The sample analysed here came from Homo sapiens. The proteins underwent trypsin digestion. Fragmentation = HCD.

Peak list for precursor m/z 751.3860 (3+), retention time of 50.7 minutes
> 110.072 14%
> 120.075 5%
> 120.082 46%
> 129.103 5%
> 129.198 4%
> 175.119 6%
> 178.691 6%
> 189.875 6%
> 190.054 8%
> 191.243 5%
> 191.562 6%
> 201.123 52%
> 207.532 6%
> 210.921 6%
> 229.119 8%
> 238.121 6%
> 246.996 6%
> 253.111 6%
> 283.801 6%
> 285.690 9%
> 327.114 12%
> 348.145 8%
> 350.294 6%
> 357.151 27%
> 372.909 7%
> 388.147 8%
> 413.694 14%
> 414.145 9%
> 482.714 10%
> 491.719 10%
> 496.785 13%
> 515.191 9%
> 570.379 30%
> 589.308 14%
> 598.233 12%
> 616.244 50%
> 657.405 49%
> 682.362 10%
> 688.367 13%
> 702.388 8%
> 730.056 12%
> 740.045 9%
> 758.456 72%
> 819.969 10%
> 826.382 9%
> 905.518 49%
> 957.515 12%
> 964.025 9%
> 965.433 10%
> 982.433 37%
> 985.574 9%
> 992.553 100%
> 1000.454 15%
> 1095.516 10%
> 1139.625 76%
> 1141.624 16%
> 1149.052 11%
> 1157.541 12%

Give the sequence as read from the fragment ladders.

At charge 3+, a precursor m/z of 751.3860 gives a neutral mass of 2251.136 Da.

In the y series, reading runs from the C-terminus and begins at water plus a proton (19.018):
y1 175.119: +156.101 = R
y 570.379: +395.260 = residues not identified by this step
y 657.405: +87.026 = S
y 758.456: +101.051 = T
y 905.518: +147.062 = F
y 992.553: +87.035 = S
y 1139.625: +147.072 = F
Interval from the last y ion to the full peptide (MH+): 1112.52 = residues not identified by this step

Start at 1.007 (a proton) and follow the b series from the N-terminus:
b1 190.054: +189.047 = M(+15.99) with the terminal +42.01
b2 327.114: +137.060 = H
b3 414.145: +87.031 = S
b4 515.191: +101.046 = T
b5 616.244: +101.053 = T
b7 826.382: +210.138 = tentatively L/I + P, order unknown
b9 1000.454: +174.072 = possibly S + S

Given the precursor mass, the b ion at 1000.454 and the y ion at 1139.625 break bonds that are 113.07 apart: L/I

These steps get as far as (+42.01)-M(+15.99)HSTT<210.138><174.072>LFSFTS<395.260>R, leaving the gaps open. L stands for leucine or isoleucine, which have the same mass.

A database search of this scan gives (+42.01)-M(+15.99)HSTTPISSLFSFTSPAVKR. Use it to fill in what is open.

210.138: PI, 210.137 by calculation
174.072: SS, 174.064 by calculation
395.260: PAVK, 395.253 by calculation
Calculated mass 2251.131 Da; observed 2251.136 Da.

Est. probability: 0.99
Identified fragments: 110.072 H immonium, 120.082 F immonium, 175.119 y1, 190.054 b1, 201.123 internal IS, 285.690 y5++, 327.114 b2, 348.145 b6-H2O++, 357.151 b6++, 413.694 b7++, 414.145 b3, 491.719 b9-H2O++, 496.785 y9++, 515.191 b4, 570.379 y5, 598.233 b5-H2O, 616.244 b5, 657.405 y6, 688.367 y19+++, 730.056 p-CH4SO+++, 758.456 y7, 826.382 b7, 905.518 y8, 982.433 b9-H2O, 992.553 y9, 1000.454 b9, 1095.516 b10-H2O, 1139.625 y10